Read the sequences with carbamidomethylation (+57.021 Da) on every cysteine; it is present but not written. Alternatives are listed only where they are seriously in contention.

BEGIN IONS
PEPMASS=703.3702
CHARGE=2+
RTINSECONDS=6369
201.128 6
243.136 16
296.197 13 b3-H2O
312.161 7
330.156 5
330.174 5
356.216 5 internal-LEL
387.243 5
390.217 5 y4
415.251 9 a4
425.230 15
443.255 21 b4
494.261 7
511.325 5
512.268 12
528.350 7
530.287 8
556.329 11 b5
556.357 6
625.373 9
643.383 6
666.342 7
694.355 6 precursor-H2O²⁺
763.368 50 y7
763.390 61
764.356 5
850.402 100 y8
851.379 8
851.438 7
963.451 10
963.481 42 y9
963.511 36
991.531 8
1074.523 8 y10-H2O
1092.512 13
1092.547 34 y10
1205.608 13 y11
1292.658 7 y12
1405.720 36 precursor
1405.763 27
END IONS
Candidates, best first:
* LSLELSPFEGGTR, 0.99
Backbone bonds with an ion: 7 of 12 | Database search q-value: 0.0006 | Protein: Activator of 90 kDa heat shock protein ATPase 1 (D915_005617, A0A4E0RAK2) | Position in protein: 257-269 | Observed mass: 1404.726 Da | Order not shown by the fragments: P7-E9, G10-R13

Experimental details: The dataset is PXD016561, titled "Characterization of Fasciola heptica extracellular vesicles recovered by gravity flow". Species sampled: Fasciola hepatica. Experimental condition: material: extracellular vesicles from excretory-secretory products; time: adult stage, 5 h culture; extract: gravity flow dialysis isolation. Proteolytic enzyme: trypsin.